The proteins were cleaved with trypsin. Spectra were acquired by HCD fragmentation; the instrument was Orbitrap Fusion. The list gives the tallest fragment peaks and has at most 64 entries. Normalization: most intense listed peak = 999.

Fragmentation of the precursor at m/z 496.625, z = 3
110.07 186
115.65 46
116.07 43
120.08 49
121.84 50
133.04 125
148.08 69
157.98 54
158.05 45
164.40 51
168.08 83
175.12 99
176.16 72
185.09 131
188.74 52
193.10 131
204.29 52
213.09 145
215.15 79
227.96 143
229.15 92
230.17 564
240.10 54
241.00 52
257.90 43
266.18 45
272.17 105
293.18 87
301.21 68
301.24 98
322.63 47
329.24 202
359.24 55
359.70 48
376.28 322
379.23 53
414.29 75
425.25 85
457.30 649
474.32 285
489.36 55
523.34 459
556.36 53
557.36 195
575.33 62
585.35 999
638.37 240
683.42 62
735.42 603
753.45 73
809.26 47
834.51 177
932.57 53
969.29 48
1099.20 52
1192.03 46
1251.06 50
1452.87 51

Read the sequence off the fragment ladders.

The precursor m/z of 496.625 at charge 3+ translates to a neutral mass of 1486.853 Da.

Start at 19.018 (water plus a proton) and follow the y series from the C-terminus:
y1 376.28: +357.26 = K(+229.16)
y2 523.34: +147.06 = F
y3 638.37: +115.03 = D
y4 735.42: +97.05 = P
From the final y ion to the whole peptide (MH+): 752.44 = a gap (residues unknown)

b ladder, read from the N-terminal end, beginning with a proton (1.007):
b1 329.24: +328.23 = V with the terminal +229.16
b2 457.30: +128.06 = Q
b3 585.35: +128.05 = Q
b5 753.45: +168.10 = perhaps A + P (order unknown)

These steps get as far as (+229.16)-VQQ[168.10 Da]PDFK(+229.16), leaving the gaps open.

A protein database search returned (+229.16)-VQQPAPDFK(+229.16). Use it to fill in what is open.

168.10: PA, 168.090 by calculation
Peptide mass: 1486.855 Da (calculated).

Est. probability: 99%
Assignments:
immonium F: 120.08
int PD-28: 185.09
int PD: 213.09
whole tag: 230.17
a1: 301.24
b1: 329.24
y4-17^2+: 359.70
y1: 376.28
b2: 457.30
y2: 523.34
a3: 557.36
b3: 585.35
y3: 638.37
y4: 735.42
b5: 753.45